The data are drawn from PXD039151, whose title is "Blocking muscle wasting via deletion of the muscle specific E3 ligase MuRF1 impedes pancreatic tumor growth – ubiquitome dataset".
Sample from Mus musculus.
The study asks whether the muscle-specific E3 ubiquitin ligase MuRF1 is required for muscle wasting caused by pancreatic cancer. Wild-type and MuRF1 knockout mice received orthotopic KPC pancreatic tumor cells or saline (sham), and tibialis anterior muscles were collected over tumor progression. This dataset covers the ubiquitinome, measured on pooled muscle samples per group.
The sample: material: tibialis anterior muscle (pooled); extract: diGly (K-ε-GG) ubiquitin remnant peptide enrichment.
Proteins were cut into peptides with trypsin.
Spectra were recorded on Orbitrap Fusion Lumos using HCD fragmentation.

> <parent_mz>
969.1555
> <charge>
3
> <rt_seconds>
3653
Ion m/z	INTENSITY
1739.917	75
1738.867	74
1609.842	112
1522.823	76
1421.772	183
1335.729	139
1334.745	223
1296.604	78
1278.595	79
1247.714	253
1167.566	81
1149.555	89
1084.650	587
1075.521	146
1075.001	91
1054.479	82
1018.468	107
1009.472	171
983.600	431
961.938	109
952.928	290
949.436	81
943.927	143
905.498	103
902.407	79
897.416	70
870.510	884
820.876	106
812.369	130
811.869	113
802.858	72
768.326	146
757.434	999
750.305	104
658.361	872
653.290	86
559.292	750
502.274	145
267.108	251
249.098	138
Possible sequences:
1. EHGESLDKASIESTSSYTLLVVGNVNR, 0.99
Theoretical neutral mass: 2904.4465 Da; Precursor mass error: -0.6 ppm; Cleavages seen: 17 of 26; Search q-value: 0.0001; Protein match: Titin (Ttn, A2ASS6); Position in protein: 23686-23712
Fragment matches: 249.098 -> b2-H2O | 267.108 -> b2 | 502.274 -> y4 | 559.292 -> y5 | 653.290 -> b6 | 658.361 -> y6 | 750.305 -> b7-H2O | 757.434 -> y7 | 768.326 -> b7 | 820.876 -> b16-H2O^2 | 870.510 -> y8 | 902.407 -> b17-H2O^2 | 949.436 -> b9-H2O | 952.928 -> b18-H2O^2 | 961.938 -> b18^2 | 983.600 -> y9 | 1009.472 -> b19-H2O^2 | 1018.468 -> b19^2 | 1054.479 -> b10 | 1075.001 -> b20^2 | 1084.650 -> y10 | 1149.555 -> b11-H2O | 1167.566 -> b11 | 1247.714 -> y11 | 1278.595 -> b12-H2O | 1296.604 -> b12 | 1334.745 -> y12 | 1421.772 -> y13 | 1522.823 -> y14 | 1609.842 -> y15 | 1738.867 -> y16